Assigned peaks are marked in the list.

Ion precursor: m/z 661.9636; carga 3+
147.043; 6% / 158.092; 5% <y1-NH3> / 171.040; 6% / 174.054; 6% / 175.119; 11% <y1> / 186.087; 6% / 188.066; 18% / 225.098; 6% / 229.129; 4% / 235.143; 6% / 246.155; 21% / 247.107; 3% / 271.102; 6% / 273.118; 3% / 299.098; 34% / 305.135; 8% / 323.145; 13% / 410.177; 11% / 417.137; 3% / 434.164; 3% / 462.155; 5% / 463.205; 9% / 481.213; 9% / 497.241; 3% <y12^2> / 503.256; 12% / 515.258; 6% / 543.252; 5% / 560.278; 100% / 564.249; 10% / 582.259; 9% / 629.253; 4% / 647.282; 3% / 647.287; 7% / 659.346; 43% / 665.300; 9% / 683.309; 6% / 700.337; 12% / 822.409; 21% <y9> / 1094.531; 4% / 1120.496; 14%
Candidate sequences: {"DGGPRSSGGGYGGGPAGGHGGNR": "tentative"}
Neutral mass: 1982.869 Da

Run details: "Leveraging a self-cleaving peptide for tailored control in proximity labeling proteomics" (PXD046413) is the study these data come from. Species of origin: Homo sapiens. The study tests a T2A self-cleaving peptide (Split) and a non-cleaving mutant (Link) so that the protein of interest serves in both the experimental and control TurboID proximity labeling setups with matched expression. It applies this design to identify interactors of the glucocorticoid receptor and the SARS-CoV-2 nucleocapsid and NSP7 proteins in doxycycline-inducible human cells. Sample details: material: cells; extract: streptavidin pull-down of biotinylated proteins. Digestion enzyme: trypsin. Instrument for these spectra: Q Exactive HF. Fragment peaks have been charge-reduced to 1+ wherever their charge could be determined.